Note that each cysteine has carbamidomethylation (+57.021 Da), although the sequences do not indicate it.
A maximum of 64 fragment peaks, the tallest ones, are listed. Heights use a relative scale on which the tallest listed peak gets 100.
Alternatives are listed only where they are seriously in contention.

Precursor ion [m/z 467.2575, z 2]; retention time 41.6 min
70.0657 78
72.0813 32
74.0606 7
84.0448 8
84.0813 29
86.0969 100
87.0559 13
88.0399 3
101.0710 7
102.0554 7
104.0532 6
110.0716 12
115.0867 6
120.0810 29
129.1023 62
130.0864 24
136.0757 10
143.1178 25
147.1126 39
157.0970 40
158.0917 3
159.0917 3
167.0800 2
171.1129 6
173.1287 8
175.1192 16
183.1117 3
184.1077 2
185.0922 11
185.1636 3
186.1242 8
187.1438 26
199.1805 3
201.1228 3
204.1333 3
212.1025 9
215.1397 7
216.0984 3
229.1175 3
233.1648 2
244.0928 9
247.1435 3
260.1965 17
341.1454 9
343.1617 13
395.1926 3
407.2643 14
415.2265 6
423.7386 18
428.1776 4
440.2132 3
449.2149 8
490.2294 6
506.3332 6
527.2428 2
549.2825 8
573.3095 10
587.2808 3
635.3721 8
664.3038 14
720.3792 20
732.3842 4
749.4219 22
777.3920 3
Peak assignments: {"147.1126": "y1", "260.1965": "y2", "407.2643": "y3", "506.3332": "y4", "635.3721": "y5", "749.4219": "y6", "423.7386": "y7 2+", "185.0922": "b2", "428.1776": "b4", "527.2428": "b5", "129.1023": "y1-H2O", "130.0864": "y1-NH3", "415.2265": "y7-NH3 2+", "167.0800": "b2-H2O", "157.0970": "a2", "184.1077": "internal PN-CO", "201.1228": "internal EV-CO", "212.1025": "internal PN", "216.0984": "internal NE-CO", "229.1175": "internal EV", "244.0928": "internal NE", "247.1435": "internal VF", "341.1454": "internal PNE", "343.1617": "internal NEV", "440.2132": "internal PNEV", "490.2294": "internal NEVF", "587.2808": "internal PNEVF", "70.0657": "imm P", "72.0813": "imm V", "84.0448": "imm E-H2O", "84.0813": "imm K-NH3", "86.0969": "imm L/I", "87.0559": "imm N", "102.0554": "imm E", "120.0810": "imm F"}
Ranking: {"SPNEVFLK": "very strong, 99%"}
PTMs: none | Molecular formula: C43H68N10O13 | Precursor error: +4.0 ppm | Bonds covered: 7 of 7 | Order not shown by the fragments: none

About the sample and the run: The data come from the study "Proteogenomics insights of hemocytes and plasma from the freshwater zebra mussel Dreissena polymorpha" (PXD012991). The sample material stems from Dreissena polymorpha. Peptides were generated by digestion with trypsin. Spectrometer: Q Exactive.